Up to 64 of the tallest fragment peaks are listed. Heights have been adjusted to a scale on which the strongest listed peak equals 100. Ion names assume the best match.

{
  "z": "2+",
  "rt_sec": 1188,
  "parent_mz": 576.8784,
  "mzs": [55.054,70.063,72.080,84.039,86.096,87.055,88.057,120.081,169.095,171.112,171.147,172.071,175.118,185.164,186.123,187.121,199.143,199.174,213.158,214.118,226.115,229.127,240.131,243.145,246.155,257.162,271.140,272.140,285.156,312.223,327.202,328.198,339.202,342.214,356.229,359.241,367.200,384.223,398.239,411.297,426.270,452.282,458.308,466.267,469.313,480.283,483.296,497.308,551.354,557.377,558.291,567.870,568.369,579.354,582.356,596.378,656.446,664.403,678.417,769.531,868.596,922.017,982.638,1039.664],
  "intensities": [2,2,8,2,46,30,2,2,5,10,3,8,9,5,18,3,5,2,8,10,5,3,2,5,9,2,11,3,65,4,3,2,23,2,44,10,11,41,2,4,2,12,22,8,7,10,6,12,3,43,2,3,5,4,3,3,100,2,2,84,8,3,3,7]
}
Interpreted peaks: 175.118 -> y1 +R, 246.155 -> y2 +A, 359.241 -> y3 +L, 458.308 -> y4 +V, 557.377 -> y5 +V, 656.446 -> y6 +V, 769.531 -> y7 +I, 868.596 -> y8 +V, 982.638 -> y9 +N, 1039.664 -> y10 +G, 171.112 -> b2 +LG, 285.156 -> b3 +N, 384.223 -> b4 +V, 497.308 -> b5 +I, 596.378 -> b6 +V, 229.127 -> y2-NH3, 342.214 -> y3-NH3, 367.200 -> b4-NH3, 480.283 -> b5-NH3, 579.354 -> b6-NH3, 678.417 -> b7-NH3, 257.162 -> a3, 356.229 -> a4, 469.313 -> a5, 567.870 -> p-H2O²⁺, 568.369 -> p-NH3²⁺, 172.071 -> internal GN, 185.164 -> internal VI-CO, 186.123 -> internal NV-CO, 199.143 -> internal VV, 213.158 -> internal VI, 214.118 -> internal NV, 271.140 -> internal GNV, 327.202 -> internal NVI, 411.297 -> internal VIVV, 426.270 -> internal NVIV, 72.080 -> V immonium, 86.096 -> L/I immonium, 87.055 -> N immonium, 88.057 -> N immonium+i
Likeliest peptide: LGNVIVVVLAR
Match confidence: 0.75
Also possible: LGNVLVVVLAR - 0.20
These differ only by I and L, which have the same mass.
Measured neutral mass: 1151.742 Da

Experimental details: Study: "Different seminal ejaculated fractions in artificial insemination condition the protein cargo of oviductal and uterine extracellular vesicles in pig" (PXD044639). The sample analysed here came from Sus scrofa domesticus. Sample details: strain: Large White x Landrace crossbred sows; time: day 6 after onset of estrus or insemination; method: Agilent 6550 Q-TOF, reversed-phase C18, positive ESI, auto MS/MS. The peptides result from digestion with trypsin. Spectra were acquired by CID fragmentation.